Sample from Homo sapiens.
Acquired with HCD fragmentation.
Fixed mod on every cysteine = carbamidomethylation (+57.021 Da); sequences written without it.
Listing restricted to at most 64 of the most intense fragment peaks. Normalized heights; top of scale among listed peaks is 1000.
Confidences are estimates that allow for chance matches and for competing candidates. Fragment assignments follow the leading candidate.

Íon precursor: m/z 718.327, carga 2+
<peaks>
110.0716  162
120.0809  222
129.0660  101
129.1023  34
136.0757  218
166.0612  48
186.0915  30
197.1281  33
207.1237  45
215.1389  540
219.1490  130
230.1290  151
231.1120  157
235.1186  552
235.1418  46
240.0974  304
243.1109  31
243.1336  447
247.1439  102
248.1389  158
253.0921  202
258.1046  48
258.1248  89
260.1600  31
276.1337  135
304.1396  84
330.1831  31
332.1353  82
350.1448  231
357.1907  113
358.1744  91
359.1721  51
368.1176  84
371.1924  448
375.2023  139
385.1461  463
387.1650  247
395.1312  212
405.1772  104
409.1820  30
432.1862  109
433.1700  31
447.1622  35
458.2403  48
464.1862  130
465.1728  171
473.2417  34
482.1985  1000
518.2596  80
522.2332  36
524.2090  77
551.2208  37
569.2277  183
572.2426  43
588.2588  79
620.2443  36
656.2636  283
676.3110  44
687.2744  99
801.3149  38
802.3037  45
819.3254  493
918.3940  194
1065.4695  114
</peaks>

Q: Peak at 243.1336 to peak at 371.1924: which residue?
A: The residue matching the gap of 128.0588 is glutamine (Q), residue mass 128.0586.

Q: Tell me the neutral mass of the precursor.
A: Using (m/z − 1.00728) × 2, the mass is 1434.639 Da.

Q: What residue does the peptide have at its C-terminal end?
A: Asparagine, i.e. N.

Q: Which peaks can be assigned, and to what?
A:
  110.0716 imm H
  120.0809 imm F
  136.0757 imm Y
  207.1237 internal PH-CO
  215.1389 a2
  219.1490 internal FV-CO
  235.1186 internal PH
  243.1336 b2
  247.1439 internal FV
  248.1389 internal QF-CO
  253.0921 internal HD
  276.1337 internal QF
  350.1448 internal PHD
  368.1176 y3-NH3
  371.1924 b3
  375.2023 internal QFV
  385.1461 y3
  387.1650 internal EQF-H2O
  405.1772 internal EQF
  409.1820 internal SSPH
  464.1862 y4-H2O
  465.1728 y4-NH3
  482.1985 y4
  518.2596 b4
  551.2208 y5-H2O
  569.2277 y5
  588.2588 y10-H2O++
  656.2636 y6
  801.3149 y7-H2O
  802.3037 y7-NH3
  819.3254 y7
  918.3940 y8
  1065.4695 y9

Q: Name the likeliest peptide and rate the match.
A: IEQFVYSSPHDN, probability 0.99